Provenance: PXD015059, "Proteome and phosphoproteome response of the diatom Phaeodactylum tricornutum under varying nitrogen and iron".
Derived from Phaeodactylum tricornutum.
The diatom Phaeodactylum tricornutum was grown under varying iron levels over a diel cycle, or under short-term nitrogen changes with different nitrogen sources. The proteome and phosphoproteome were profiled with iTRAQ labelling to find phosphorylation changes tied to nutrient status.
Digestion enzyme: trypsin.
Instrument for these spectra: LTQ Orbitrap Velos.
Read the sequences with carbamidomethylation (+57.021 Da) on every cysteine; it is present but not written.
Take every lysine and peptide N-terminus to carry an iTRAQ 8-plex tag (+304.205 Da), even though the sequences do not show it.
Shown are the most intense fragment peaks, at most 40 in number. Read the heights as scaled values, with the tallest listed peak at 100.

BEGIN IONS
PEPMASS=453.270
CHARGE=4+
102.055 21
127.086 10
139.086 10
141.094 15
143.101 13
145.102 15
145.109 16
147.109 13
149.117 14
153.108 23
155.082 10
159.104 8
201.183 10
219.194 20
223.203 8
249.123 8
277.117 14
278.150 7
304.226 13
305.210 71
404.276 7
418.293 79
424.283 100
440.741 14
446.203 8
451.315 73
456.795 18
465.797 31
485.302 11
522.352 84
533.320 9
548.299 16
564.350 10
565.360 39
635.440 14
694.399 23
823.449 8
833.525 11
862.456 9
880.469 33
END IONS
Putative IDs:
1. IFEEGPPTIAK (confidence 99%)
Intensity explained: 62% | Cleavages seen: 9 of 10 | Taxon: Phaeodactylum tricornutum | Observed mass: 1809.051 Da
Peak labels: 102.06 Imm-E; 127.09 internal GP-28; 155.08 internal GP; 249.12 internal FE-28; 277.12 internal FE; 305.21 cleaved tag; 418.29 b1; 451.32 y1; 456.80 y6-18(2+); 465.80 y6(2+); 485.30 y7-18(2+); 522.35 y2; 565.36 b2; 635.44 y3; 694.40 b3; 823.45 b4; 833.53 y5; 862.46 b5-18; 880.47 b5